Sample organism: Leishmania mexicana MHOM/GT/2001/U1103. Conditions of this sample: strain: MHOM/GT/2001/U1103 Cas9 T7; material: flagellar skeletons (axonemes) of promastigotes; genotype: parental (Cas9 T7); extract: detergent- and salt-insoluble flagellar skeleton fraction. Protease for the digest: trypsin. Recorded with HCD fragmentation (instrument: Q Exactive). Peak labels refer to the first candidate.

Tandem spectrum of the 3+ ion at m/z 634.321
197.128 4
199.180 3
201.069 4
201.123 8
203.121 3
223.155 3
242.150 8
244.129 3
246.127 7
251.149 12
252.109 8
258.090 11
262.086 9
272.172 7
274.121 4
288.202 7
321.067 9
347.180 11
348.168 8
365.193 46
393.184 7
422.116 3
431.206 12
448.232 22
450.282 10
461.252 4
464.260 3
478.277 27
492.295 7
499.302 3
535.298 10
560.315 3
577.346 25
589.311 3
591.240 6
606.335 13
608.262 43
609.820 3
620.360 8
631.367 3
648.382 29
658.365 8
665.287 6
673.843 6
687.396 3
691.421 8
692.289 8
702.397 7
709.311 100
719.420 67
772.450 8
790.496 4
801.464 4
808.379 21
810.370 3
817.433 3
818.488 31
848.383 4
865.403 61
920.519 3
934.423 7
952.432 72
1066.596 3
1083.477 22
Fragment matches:
- 201.12: int(VT)
- 223.16: int(HL-CO)
- 242.15: int(VAA)
- 244.13: int(SGV)
- 246.13: int(C[Carbamidomethyl]L-CO)
- 251.15: int(HL)
- 252.11: int(NH)
- 262.09: int(TC[Carbamidomethyl])
- 274.12: int(C[Carbamidomethyl]L)
- 288.20: y2
- 321.07: int(C[Carbamidomethyl]C[Carbamidomethyl])
- 347.18: b3-H2O
- 348.17: b3-NH3
- 365.19: b3
- 422.12: int(TC[Carbamidomethyl]C[Carbamidomethyl])
- 431.21: y3-NH3
- 448.23: y3
- 450.28: a4
- 461.25: b4-NH3
- 464.26: int(NHLV)
- 478.28: b4
- 560.32: b5-NH3
- 577.35: b5
- 591.24: y4-NH3
- 608.26: y4
- 648.38: b6
- 691.42: a7
- 692.29: y5-NH3
- 702.40: b7-NH3
- 709.31: y5
- 719.42: b7
- 790.50: a8
- 801.46: b8-NH3
- 808.38: y6
- 818.49: b8
- 848.38: y7-NH3
- 865.40: y7
- 934.42: y8-H2O
- 952.43: y8
- 1083.48: y9
Best match: LNHLVAAVMSGVTC[Carbamidomethyl]C[Carbamidomethyl]LR
Probability: 99%
Bond coverage: 13 of 16
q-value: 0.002
Neutral mass: 1899.941 Da